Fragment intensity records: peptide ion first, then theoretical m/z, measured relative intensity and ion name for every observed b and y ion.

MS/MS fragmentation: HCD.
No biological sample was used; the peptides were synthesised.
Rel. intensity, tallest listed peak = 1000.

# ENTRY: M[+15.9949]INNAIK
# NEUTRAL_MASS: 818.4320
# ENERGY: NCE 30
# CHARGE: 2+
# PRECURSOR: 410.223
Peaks
(147.113,1000)(y1)  (260.197,270)(y2)  (261.127,100)(b2)  (331.234,160)(y3)  (375.170,20)(b3)  (445.277,190)(y4)  (489.213,80)(b4)  (559.320,970)(y5)
(672.404,230)(y6)

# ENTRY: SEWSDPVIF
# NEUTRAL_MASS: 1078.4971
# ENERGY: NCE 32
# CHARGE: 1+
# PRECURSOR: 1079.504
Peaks
(217.082,590)(b2)  (279.170,1000)(y2)  (403.161,640)(b3)  (475.292,860)(y4)  (490.193,300)(b4)  (605.220,330)(b5)  (702.273,200)(b6)  (801.341,770)(b7)
(914.425,240)(b8)

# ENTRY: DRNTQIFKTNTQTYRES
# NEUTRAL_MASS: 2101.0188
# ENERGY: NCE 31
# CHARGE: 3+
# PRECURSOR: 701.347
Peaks
(308.146,167)(b5^2)  (391.194,83)(y3)  (552.793,500)(b9^2)  (554.257,250)(y4)  (609.815,250)(b10^2)  (614.302,250)(y10^2)  (615.284,667)(b5)  (655.305,583)(y5)
(660.339,83)(b11^2)  (687.836,167)(y11^2)  (728.369,1000)(b6)  (783.363,500)(y6)  (875.437,833)(b7)  (884.411,417)(y7)  (998.454,500)(y8)  (1003.532,250)(b8)
(1099.501,667)(y9)  (1227.596,167)(y10)

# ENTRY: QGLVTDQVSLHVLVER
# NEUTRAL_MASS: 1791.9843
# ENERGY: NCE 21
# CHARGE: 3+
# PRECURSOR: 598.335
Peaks
(175.119,10)(y1)  (186.087,20)(b2)  (299.171,100)(b3)  (398.240,50)(b4)  (476.782,70)(y8^2)  (499.287,70)(b5)  (516.314,30)(y4)  (526.317,50)(y9^2)
(589.812,50)(b11^2)  (590.346,120)(y10^2)  (615.382,10)(y5)  (639.346,20)(b12^2)  (647.859,310)(y11^2)  (698.383,1000)(y12^2)  (747.917,340)(y13^2)  (752.441,20)(y6)
(804.459,110)(y14^2)  (832.970,70)(y15^2)

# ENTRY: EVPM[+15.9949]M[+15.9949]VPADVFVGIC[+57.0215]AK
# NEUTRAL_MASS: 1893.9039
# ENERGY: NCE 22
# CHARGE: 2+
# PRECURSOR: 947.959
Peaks
(378.181,20)(y3)  (548.286,20)(y5)  (719.310,30)(b6)  (833.904,1000)(y15^2)  (1176.608,160)(y11)  (1275.677,10)(y12)

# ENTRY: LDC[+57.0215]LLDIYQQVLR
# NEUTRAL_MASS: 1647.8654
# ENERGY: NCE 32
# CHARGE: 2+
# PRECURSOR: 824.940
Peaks
(175.119,120)(y1)  (229.118,100)(b2)  (288.203,110)(y2)  (387.271,80)(y3)  (389.149,780)(b3)  (502.233,280)(b4)  (515.330,130)(y4)  (615.317,70)(b5)
(643.389,220)(y5)  (730.344,90)(b6)  (806.452,700)(y6)  (843.428,20)(b7)  (919.536,410)(y7)  (1034.563,1000)(y8)  (1147.647,690)(y9)  (1260.731,170)(y10)
(1420.762,50)(y11)  (1535.789,20)(y12)

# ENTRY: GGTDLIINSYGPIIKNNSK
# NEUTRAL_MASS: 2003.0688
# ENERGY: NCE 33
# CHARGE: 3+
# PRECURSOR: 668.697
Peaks
(115.050,78)(b2)  (147.113,221)(y1)  (216.098,221)(b3)  (234.145,91)(y2)  (331.125,390)(b4)  (348.188,78)(y3)  (444.209,480)(b5)  (457.277,247)(y8^2)
(462.231,273)(y4)  (485.788,247)(y9^2)  (557.293,156)(b6)  (567.319,273)(y10^2)  (590.326,520)(y5)  (610.835,390)(y11^2)  (667.857,909)(y12^2)  (703.410,377)(y6)
(724.399,935)(y13^2)  (780.941,480)(y14^2)  (816.494,78)(y7)  (837.483,117)(y15^2)  (871.452,52)(b9)  (894.996,104)(y16^2)  (913.547,520)(y8)  (970.568,1000)(y9)
(1133.631,299)(y10)  (1220.663,286)(y11)  (1334.706,234)(y12)  (1447.790,52)(y13)

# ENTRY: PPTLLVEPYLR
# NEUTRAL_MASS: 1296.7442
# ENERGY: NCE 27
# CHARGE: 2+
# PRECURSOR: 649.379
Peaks
(175.119,130)(y1)  (195.113,70)(b2)  (296.160,110)(b3)  (409.245,220)(b4)  (522.329,280)(b5)  (548.319,510)(y4)  (552.327,20)(y9^2)  (600.853,1000)(y10^2)
(621.397,160)(b6)  (677.362,440)(y5)  (750.440,240)(b7)  (776.430,640)(y6)  (889.514,490)(y7)  (1002.598,260)(y8)  (1010.556,40)(b9)  (1103.646,320)(y9)
(1123.640,60)(b10)  (1200.699,290)(y10)

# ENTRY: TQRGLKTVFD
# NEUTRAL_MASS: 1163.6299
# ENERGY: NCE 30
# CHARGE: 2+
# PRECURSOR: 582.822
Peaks
(230.114,61)(b2)  (281.113,1000)(y2)  (342.711,91)(b6^2)  (380.182,61)(y3)  (386.215,91)(b3)  (393.235,394)(b7^2)  (442.769,727)(b8^2)  (481.229,30)(y4)
(516.303,455)(b9^2)  (556.320,333)(b5)  (609.324,61)(y5)  (684.415,606)(b6)  (785.463,212)(b7)  (884.531,515)(b8)